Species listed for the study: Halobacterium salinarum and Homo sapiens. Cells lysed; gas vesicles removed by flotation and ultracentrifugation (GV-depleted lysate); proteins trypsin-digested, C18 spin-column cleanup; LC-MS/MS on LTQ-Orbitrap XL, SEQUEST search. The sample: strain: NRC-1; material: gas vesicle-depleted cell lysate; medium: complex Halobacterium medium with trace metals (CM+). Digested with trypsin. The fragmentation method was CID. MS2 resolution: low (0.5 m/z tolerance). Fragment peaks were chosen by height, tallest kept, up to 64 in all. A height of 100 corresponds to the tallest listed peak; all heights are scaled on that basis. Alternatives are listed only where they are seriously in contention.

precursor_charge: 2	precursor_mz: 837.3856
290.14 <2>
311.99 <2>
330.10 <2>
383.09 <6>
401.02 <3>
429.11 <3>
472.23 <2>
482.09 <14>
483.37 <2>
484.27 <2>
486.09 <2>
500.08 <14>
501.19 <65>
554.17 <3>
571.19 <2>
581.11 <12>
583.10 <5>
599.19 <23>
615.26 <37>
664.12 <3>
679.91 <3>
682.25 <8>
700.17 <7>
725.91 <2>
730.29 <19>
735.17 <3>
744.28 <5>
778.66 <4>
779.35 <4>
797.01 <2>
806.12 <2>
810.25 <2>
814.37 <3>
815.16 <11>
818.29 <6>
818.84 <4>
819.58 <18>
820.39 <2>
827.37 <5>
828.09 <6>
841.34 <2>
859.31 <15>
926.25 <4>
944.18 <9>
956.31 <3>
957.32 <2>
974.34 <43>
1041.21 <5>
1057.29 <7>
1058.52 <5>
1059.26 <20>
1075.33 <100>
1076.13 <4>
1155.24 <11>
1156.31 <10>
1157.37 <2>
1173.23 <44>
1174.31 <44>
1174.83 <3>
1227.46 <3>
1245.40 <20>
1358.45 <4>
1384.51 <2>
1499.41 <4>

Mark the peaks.
y(2)+ +DR at 290.14, y(4)+ +PN at 501.19, y(5)+ +N at 615.26, y(6)+ +D at 730.29, y(7)+ +E at 859.31, y(8)+ +D at 974.34, y(9)+ +T at 1075.33, y(10)+ +V at 1174.31, y(11)+ +A at 1245.40, y(12)+ +L at 1358.45, y(12)++ at 679.91, y(13)++ +E at 744.28, b(4)+ at 429.11, b(5)+ +A at 500.08, b(6)+ +V at 599.19, b(7)+ +T at 700.17, b(8)+ +D at 815.16, b(9)+ +E at 944.18, b(10)+ +D at 1059.26, b(11)+ +N at 1173.23, b(13)+ +PN at 1384.51, b(14)+ +D at 1499.41, y(8)-H2O+ at 956.31, y(9)-H2O+ at 1057.29, y(11)-H2O+ at 1227.46, b(5)-H2O+ at 482.09, b(6)-H2O+ at 581.11, b(7)-H2O+ at 682.25, b(9)-H2O+ at 926.25, b(10)-H2O+ at 1041.21, b(11)-H2O+ at 1155.24, a(4)+ at 401.02, y(9)+ iso1 at 1076.13

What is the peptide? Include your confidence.
1. VSELAVTDEDNPNDR (99%)

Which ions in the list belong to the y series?
y2, y4, y5, y6, y7, y8, y9, y10, y11, y12 and y13.

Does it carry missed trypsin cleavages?
No, none.

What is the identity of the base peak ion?
m/z: 1075.33 | Ion: y(9)+ | Description: the last 9 residues (TDEDNPNDR), charge 1+